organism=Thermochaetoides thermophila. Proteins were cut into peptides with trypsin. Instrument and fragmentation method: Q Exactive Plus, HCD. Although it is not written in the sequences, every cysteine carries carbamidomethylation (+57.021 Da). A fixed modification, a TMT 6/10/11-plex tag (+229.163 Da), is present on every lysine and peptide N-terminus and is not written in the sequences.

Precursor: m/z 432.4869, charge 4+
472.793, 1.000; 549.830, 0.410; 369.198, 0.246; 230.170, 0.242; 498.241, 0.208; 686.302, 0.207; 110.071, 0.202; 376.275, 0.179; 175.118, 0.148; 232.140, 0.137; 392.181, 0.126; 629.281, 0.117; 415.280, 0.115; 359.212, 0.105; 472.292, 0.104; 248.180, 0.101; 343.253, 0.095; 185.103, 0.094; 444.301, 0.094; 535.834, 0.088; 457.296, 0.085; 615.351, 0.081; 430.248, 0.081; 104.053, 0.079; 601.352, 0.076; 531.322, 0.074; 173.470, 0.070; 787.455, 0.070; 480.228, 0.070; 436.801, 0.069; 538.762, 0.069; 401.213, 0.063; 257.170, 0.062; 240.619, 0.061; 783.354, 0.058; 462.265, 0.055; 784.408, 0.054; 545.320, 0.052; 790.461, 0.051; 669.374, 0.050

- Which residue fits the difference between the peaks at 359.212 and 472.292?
  Difference 113.080, in line with leucine or isoleucine (L/I) (residue mass 113.084).

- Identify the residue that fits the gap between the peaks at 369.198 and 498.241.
  gap=129.043; residue=glutamate (E); residue mass=129.043

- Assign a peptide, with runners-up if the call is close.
  * ELKDPGMEHGR | 0.99

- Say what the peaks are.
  {"175.12": "y1", "232.14": "y2", "369.20": "y3", "185.10": "y3^2", "498.24": "y4", "629.28": "y5", "686.30": "y6", "783.35": "y7", "392.18": "y7^2", "359.21": "b1", "472.29": "b2", "415.28": "b3^2", "472.79": "b4^2", "549.83": "b6^2", "615.35": "b7^2", "480.23": "y4-H2O", "240.62": "y4-H2O^2", "444.30": "a2", "104.05": "immonium M", "110.07": "immonium H", "230.17": "cleaved tag"}

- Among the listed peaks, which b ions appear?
  b1, b2, b3, b4, b6 and b7.

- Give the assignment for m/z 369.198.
  m/z 369.198 is identified as y3, representing the last 3 residues (HGR), charge 1+.